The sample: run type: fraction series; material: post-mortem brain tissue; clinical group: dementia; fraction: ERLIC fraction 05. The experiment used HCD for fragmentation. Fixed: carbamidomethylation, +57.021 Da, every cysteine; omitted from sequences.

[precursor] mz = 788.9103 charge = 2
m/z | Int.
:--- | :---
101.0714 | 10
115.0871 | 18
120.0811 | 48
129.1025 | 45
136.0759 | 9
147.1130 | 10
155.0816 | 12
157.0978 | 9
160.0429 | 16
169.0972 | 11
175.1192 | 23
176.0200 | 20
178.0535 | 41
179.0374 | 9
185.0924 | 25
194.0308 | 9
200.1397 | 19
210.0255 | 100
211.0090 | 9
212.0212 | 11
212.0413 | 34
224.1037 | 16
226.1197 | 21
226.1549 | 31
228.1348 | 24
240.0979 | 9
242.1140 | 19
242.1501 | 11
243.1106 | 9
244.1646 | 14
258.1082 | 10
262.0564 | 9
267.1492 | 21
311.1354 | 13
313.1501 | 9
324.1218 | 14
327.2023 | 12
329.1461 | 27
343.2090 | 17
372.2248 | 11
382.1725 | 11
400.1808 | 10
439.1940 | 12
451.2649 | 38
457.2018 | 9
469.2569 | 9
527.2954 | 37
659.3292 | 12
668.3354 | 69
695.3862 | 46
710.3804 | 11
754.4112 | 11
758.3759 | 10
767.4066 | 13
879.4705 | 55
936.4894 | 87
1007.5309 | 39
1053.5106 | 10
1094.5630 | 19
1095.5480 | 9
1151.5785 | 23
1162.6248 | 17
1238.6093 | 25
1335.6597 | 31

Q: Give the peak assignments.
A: 175.1192 = y1+, 343.2090 = y3+, 527.2954 = y5+, 695.3862 = y7+, 879.4705 = y9+, 936.4894 = y10+, 1007.5309 = y11+, 1094.5630 = y12+, 1151.5785 = y13+, 1238.6093 = y14+, 1335.6597 = y15+, 668.3354 = y15++, 242.1501 = b3+, 659.3292 = y15-H2O++, 101.0714 = a2+, 224.1037 = internal PSG-H2O, 226.1197 = internal AGP, 242.1140 = internal PSG, 313.1501 = internal SAGP, 329.1461 = internal PSGS, 400.1808 = internal PSGSA, 457.2018 = internal PSGSAG

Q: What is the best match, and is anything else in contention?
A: AGLPSGSAGPSPAPSPAR
Certainty: 0.99

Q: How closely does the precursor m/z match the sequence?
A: The m/z should be 788.9075 in theory, so the error is +3.5 ppm.

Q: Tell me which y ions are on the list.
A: y1, y3, y5, y7, y9, y10, y11, y12, y13, y14 and y15.

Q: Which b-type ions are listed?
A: b3.

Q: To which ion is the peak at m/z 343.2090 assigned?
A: The ion at m/z 343.2090 is y3+, corresponding to the last 3 residues (PAR), charge 1+.